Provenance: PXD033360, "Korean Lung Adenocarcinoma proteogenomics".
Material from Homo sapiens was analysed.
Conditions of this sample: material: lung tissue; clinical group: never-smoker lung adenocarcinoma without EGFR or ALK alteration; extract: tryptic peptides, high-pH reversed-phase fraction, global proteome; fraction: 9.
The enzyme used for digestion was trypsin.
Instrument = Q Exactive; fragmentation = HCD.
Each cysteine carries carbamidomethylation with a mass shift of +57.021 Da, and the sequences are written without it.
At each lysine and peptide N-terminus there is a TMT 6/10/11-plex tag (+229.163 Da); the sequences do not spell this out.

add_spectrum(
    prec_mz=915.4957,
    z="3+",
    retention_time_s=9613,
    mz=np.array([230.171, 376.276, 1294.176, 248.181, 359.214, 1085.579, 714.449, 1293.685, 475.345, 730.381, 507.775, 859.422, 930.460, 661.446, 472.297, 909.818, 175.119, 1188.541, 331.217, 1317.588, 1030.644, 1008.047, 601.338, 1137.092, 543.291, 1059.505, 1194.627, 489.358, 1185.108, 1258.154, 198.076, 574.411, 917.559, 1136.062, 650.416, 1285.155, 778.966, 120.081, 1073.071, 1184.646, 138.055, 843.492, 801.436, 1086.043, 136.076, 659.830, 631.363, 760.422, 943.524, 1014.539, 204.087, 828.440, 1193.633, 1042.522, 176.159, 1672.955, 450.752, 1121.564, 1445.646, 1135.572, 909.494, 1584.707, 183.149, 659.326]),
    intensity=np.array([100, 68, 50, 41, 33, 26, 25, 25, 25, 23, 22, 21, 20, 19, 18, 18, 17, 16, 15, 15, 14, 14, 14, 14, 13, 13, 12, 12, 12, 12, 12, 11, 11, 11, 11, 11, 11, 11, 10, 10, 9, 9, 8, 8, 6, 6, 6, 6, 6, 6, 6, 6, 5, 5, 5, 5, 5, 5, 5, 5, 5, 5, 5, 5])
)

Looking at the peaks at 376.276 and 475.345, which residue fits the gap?
The gap amounts to 99.069; the matching residue is valine (V) at residue mass 99.068.

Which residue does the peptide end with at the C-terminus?
Residue: lysine (K).

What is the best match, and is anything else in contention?
ELEEEAEEEQRILQQSVVK (confident, 99%)

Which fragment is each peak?
- 230.171: tag ion
- 376.276: y1
- 359.214: b1
- 714.449: y10^2
- 475.345: y2
- 730.381: b4
- 859.422: b5
- 930.460: b6
- 661.446: y4
- 472.297: b2
- 909.818: parent-NH3^3
- 1188.541: b8
- 331.217: a1
- 1317.588: b9
- 1030.644: y7
- 1008.047: y15^2
- 601.338: b3
- 1137.092: y17^2
- 1059.505: b7
- 1185.108: b18^2
- 574.411: y3
- 917.559: y6
- 650.416: y9^2
- 778.966: y11^2
- 1184.646: y18-H2O^2
- 843.492: y12^2
- 1086.043: b16^2
- 943.524: y14^2
- 1193.633: y18^2
- 1042.522: b15^2
- 1445.646: b10
- 1135.572: b17^2
- 909.494: parent-H2O^3
- 1584.707: b11-NH3

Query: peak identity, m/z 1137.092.
What appears at m/z 1137.092 is y17^2, namely the last 17 residues (EEEAEEEQRILQQSVVK), charge 2+.

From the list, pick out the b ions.
b1, b2, b3, b4, b5, b6, b7, b8, b9, b10, b15, b16, b17 and b18.

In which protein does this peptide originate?
Phosducin-like protein 3 (PDCL3, Q9H2J4), residues 28 to 46.

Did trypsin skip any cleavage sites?
Cleavage did not occur after R11; the total is 1.